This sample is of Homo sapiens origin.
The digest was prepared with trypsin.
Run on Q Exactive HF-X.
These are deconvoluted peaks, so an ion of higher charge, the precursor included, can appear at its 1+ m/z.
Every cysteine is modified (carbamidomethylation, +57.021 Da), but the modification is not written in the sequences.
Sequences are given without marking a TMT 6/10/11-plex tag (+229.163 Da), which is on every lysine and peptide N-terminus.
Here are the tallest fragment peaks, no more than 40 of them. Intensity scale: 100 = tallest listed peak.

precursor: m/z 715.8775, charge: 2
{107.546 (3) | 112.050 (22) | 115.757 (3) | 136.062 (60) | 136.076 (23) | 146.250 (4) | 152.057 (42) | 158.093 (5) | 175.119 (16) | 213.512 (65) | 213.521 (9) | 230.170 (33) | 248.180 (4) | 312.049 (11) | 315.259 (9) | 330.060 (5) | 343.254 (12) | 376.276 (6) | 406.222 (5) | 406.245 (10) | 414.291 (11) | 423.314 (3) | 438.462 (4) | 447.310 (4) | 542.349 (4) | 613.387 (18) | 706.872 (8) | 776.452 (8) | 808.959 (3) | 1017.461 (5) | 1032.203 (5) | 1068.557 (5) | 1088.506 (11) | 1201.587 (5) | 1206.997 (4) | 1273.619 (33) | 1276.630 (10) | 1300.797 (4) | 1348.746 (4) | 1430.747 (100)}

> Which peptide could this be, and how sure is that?
LAQAYYESTR
Match probability: 0.99

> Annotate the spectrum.
175.119 y1 | 1017.461 y8 | 1088.506 y9 | 343.254 b1 | 414.291 b2 | 542.349 b3 | 613.387 b4 | 776.452 b5 | 1068.557 b7 | 158.093 y1-NH3 | 315.259 a1 | 706.872 precursor-H2O^2 | 1430.747 precursor | 136.076 immonium Y | 230.170 tag ion

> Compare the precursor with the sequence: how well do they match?
m/z (calc) = 715.8775; error = 0.0 ppm.